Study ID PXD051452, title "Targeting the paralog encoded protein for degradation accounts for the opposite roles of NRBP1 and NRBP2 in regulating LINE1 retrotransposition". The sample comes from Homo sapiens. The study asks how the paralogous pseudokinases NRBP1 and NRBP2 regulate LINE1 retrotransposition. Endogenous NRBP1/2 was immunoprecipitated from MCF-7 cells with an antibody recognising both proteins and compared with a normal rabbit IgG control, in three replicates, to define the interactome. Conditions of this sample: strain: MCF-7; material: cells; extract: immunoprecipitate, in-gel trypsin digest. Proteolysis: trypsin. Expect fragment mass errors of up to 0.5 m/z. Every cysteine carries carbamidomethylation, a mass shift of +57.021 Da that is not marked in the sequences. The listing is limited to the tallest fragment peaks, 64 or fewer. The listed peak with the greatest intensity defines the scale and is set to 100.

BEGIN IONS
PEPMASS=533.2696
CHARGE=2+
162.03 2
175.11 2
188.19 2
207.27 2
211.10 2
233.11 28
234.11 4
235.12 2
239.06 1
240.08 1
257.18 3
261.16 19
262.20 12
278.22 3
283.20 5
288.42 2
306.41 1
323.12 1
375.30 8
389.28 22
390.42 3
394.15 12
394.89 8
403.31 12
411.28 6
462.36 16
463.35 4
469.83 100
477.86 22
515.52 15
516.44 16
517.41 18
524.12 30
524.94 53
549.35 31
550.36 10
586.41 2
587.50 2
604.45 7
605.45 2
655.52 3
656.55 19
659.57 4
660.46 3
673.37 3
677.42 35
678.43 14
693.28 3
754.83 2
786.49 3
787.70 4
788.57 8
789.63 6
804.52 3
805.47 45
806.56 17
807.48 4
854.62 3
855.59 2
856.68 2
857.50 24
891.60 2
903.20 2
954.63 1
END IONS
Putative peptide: (+26)-SFQQSSLSR, fairly confident
Modifications: an acetaldehyde adduct on the N-terminus | Calculated mass: 1064.5251 Da | Mass error: -0.4 ppm | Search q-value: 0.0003 | Protein's organism: Homo sapiens | Observed mass: 1064.525 Da
Peak annotations:
175.11,y1
262.20,y2
375.30,y3
462.36,y4
549.35,y5
677.42,y6
805.47,y7
403.31,y7(2+)
261.16,b2
389.28,b3
517.41,b4
604.45,b5
804.52,b7
891.60,b8
673.37,b6-18
786.49,b7-18
233.11,a2
524.12,prec-18(2+)
390.42,b3 M+1
463.35,y4 M+1
550.36,y5 M+1
605.45,b5 M+1
678.43,y6 M+1
806.56,y7 M+1